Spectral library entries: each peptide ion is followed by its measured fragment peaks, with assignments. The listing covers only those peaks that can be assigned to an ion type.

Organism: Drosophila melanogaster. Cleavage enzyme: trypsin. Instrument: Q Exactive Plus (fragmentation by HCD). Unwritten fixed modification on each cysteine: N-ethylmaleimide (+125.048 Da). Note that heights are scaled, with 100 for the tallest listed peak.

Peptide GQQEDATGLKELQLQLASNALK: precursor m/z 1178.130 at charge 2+
186.088  15 "b2+" / 260.197  17 "y2+" / 331.233  30 "y3+" / 445.279  22 "y4+" / 532.309  96 "y5+" / 603.347  71 "y6+" / 716.431  55 "y7+" / 844.486  32 "y8+" / 899.528  55 "y17++" / 900.406  37 "b9+" /
957.037  20 "y18++" / 957.565  48 "y9+" / 1028.512  16 "b10+" / 1040.025  23 "b20-NH3++" / 1048.534  64 "b20++" / 1077.080  19 "y20-NH3++" / 1085.620  36 "y10+" / 1096.570  25 "b21-NH3++" / 1157.547  39 "b11+" / 1169.136  100 "p-H2O++" /
1198.721  37 "y11+" / 1270.628  35 "b12+" / 1327.764  58 "y12+" / 1398.696  38 "b13+" / 1455.855  68 "y13+" / 1511.774  39 "b14+" / 1568.939  17 "y14+" / 1625.961  58 "y15+" / 1639.839  29 "b15+" / 1727.012  31 "y16+" /
1752.895  32 "b16+" / 1798.055  17 "y17+" / 1823.948  28 "b17+" / 1910.985  17 "b18+"
Certainty: 99%

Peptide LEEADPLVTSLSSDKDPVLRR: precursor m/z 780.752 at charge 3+
175.119  7 "y1+" / 215.139  36 "a2+" / 243.134  42 "b2+" / 298.103  3 "int EAD-H2O" / 316.114  5 "int EAD" / 320.716  6 "y5++" / 330.130  3 "int EEA" / 372.177  11 "b3+" / 442.278  3 "y7++" / 558.238  7 "b5+" /
640.425  22 "y5+" / 737.404  14 "y13++" / 786.938  10 "y14++" / 843.481  3 "y15++" / 883.000  5 "y16-H2O++" / 892.007  100 "y16++" / 949.520  26 "y17++" / 985.039  26 "y18++" / 1040.558  7 "y19-H2O++" / 1049.560  48 "y19++" /
1114.083  12 "y20++"
Certainty: 99%

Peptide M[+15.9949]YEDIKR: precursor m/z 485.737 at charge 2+
84.045  15 "imm E-H2O" / 84.081  23 "imm K-NH3" / 86.097  45 "imm L/I" / 88.040  8 "imm D" / 102.055  28 "imm E" / 112.087  6 "imm R-NH3" / 136.076  16 "imm Y" / 175.119  45 "y1+" / 247.108  8 "b2-CH4SO+" / 283.111  54 "a2+" /
303.214  13 "y2+" / 311.107  22 "b2+" / 412.220  9 "y6++" / 416.298  13 "y3+" / 440.149  11 "b3+" / 453.738  100 "p-CH4SO++" / 531.324  27 "y4+" / 555.175  7 "b4+" / 660.368  57 "y5+" / 823.431  18 "y6+"
Certainty: 99%

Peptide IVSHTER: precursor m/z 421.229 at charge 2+
60.045  2 "imm S" / 72.082  19 "imm V" / 74.061  1 "imm T" / 84.045  4 "imm E-H2O" / 86.097  100 "imm L/I" / 102.055  2 "imm E" / 110.072  9 "imm H" / 112.087  4 "imm R-NH3" / 175.119  16 "y1+" / 185.165  84 "a2+" /
187.108  1 "int VS" / 197.103  2 "int SH-CO" / 213.160  29 "b2+" / 225.098  6 "int SH" / 262.633  1 "y4-H2O++" / 271.638  21 "y4++" / 300.191  2 "b3+" / 304.162  4 "y2+" / 306.148  14 "y5-H2O++" / 315.154  59 "y5++" /
326.147  1 "int SHT" / 355.683  5 "y6-H2O++" / 364.689  29 "y6++" / 405.210  12 "y3+" / 412.225  8 "p-H2O++" / 542.269  11 "y4+" / 611.290  5 "y5-H2O+" / 629.301  83 "y5+" / 728.368  13 "y6+"
Certainty: 99%

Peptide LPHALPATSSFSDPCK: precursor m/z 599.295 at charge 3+
129.102  87 "y1-H2O+" / 130.087  27 "y1-NH3+" / 147.113  36 "y1+" / 183.149  9 "a2+" / 322.188  12 "int HAL" / 375.170  11 "y2+" / 419.241  17 "b4+" / 472.223  100 "y3+" / 504.331  9 "a5+" / 532.325  35 "b5+" /
587.251  10 "y4+" / 674.282  49 "y5+" / 700.417  19 "b7+" / 783.453  9 "b8-H2O+" / 821.350  41 "y6+" / 908.381  38 "y7+" / 957.514  8 "b10-H2O+" / 995.412  24 "y8+"
Certainty: 99%

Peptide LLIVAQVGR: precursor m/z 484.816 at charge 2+
72.082  6 "imm V" / 84.045  3 "imm Q-NH3" / 86.097  100 "imm L/I" / 112.087  2 "imm R-NH3" / 175.119  10 "y1+" / 185.165  9 "int IV-CO" / 199.181  48 "a2+" / 213.160  6 "int IV" / 227.175  53 "b2+" / 228.134  4 "int QV" /
232.141  3 "y2+" / 299.171  2 "int VAQ" / 331.209  3 "y3+" / 340.260  9 "b3+" / 371.732  3 "y7++" / 459.268  6 "y4+" / 530.304  32 "y5+" / 629.373  41 "y6+" / 742.457  42 "y7+" / 855.539  3 "y8+"
Certainty: 99%